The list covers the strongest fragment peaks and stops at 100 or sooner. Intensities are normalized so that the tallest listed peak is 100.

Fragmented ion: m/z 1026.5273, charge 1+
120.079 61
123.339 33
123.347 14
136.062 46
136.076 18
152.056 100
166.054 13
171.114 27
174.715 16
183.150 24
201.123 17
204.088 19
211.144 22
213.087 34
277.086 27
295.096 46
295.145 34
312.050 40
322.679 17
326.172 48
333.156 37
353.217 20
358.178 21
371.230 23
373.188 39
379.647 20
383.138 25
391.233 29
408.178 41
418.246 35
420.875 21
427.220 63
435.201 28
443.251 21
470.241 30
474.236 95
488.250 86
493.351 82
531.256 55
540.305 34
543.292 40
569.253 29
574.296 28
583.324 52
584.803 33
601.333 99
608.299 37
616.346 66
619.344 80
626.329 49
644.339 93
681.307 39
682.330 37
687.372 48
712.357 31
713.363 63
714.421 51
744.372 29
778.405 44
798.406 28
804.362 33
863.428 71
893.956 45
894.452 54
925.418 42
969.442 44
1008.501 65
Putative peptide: TFGLSLIEM[+15.9949]
Confidence: 0.99
Lower-ranked matches: none close
Chemical formula: C46H75N9O15S
Calculated monoisotopic mass: 1025.5103 Da
Precursor error: +9.4 ppm
Share of listed intensity explained: 25%
Bond coverage: 5 of 8
Precursor neutral mass: 1025.520 Da
Order not fixed by the main ion series: T1-F2, G3-L4, S5-L6
Ions assigned:
b6-H2O+ 601.333
b5-H2O+ 488.250
b6+ 619.344
p-H2O+ 1008.501
imm. F 120.079
b7-H2O+ 714.421
y2+ 295.096
y7+ 778.405
y3+ 408.178
y5+ 608.299
y2-H2O+ 277.086
int(GLSL) 371.230
int(SLIE) 443.251
y1+ 166.054

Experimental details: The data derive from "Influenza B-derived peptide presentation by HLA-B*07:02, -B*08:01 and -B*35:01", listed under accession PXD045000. The sample was obtained from Homo sapiens. Sample details: strain: C1R.B*35:01; material: B-lymphoblastoid cells; genotype: transfected with HLA-B*35:01; treatment: uninfected; extract: HLA class I peptides immunopurified with W6/32 antibody; fraction: pool 6. A protease was not used on the sample before the peptides were measured. Measurements were performed with Q Exactive as the instrument.